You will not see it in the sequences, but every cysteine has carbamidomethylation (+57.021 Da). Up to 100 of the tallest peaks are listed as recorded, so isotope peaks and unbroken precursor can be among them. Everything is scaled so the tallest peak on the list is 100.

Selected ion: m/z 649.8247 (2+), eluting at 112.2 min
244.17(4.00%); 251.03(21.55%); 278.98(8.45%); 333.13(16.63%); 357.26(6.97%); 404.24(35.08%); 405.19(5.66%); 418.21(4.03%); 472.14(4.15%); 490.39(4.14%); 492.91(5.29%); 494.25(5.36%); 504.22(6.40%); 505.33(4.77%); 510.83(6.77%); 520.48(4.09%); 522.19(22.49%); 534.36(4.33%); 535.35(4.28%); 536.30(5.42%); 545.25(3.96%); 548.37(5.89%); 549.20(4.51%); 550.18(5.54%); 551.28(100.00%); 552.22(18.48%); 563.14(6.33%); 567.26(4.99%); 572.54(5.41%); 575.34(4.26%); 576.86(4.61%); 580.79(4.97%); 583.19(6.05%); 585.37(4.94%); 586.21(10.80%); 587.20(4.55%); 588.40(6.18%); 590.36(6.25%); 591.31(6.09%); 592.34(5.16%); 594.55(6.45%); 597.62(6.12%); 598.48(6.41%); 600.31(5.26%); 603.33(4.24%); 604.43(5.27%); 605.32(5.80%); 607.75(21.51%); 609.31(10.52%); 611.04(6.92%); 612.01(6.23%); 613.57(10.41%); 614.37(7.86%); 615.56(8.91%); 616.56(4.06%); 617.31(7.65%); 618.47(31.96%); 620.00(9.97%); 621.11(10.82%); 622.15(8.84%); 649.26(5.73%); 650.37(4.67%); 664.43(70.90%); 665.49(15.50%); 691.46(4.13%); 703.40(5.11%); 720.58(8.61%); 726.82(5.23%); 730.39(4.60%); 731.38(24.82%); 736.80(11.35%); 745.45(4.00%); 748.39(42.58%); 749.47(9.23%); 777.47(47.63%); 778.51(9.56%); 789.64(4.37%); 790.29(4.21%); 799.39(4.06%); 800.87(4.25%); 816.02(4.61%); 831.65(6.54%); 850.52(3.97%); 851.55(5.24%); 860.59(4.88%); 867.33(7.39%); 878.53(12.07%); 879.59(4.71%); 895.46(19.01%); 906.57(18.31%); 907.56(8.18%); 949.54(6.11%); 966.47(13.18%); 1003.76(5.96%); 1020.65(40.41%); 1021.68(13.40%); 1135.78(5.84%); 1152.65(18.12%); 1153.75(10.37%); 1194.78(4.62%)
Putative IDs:
- DYNELLFAWK	99%
Formula: C63H87N13O17
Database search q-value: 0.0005
Source protein: Angiotensin-converting enzyme (ACE, Q10751)
Residues: 765-774
Protein's organism: Gallus gallus
Order not shown by the fragments: D1-Y2
Matched peaks: y4 = 551.28, y5 = 664.43, y6 = 777.47, b6 = 748.39, y8 = 1020.65, y3 = 404.24, b6-NH3 = 731.38, b4 = 522.19, a2 = 251.03, b7 = 895.46, y4 M+1 = 552.22, y7 = 906.57, b9 = 1152.65, y2 = 333.13, y5 M+1 = 665.49, y8 M+1 = 1021.68, b8 = 966.47, b9 M+1 = 1153.75, y6 M+1 = 778.51, b6 M+1 = 749.47, b2 = 278.98, y7 M+1 = 907.56, b5-H2O = 617.31, b4-H2O = 504.22, b8-NH3 = 949.54, y3 M+1 = 405.19, a4 = 494.25, b6-H2O = 730.39, y4-NH3 = 534.36

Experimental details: Sample origin: Gallus gallus. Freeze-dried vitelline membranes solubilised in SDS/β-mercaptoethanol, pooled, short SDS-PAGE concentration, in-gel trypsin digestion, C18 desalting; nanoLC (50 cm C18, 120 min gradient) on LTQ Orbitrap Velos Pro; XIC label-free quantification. The protease used was trypsin. MS/MS acquired on LTQ Orbitrap Velos. Low-resolution MS/MS; allow 0.5 m/z on fragment masses.